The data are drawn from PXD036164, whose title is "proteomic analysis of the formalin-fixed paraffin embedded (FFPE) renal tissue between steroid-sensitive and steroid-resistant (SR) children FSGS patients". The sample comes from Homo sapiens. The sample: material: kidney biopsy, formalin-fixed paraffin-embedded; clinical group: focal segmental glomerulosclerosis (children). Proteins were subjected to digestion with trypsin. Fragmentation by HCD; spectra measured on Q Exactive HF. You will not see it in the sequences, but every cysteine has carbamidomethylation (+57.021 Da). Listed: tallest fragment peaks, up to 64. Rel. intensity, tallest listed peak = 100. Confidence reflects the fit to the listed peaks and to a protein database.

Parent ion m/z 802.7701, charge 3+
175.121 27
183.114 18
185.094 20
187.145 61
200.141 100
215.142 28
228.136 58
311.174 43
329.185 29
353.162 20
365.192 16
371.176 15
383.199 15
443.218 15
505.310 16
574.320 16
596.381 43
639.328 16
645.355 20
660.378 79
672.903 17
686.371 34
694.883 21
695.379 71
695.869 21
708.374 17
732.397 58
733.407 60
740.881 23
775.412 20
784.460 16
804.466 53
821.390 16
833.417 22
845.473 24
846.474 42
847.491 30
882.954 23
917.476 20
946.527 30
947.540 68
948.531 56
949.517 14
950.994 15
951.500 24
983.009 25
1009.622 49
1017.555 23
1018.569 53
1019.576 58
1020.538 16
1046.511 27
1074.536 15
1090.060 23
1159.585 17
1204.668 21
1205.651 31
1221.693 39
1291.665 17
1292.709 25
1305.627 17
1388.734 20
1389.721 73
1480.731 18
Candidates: unidentified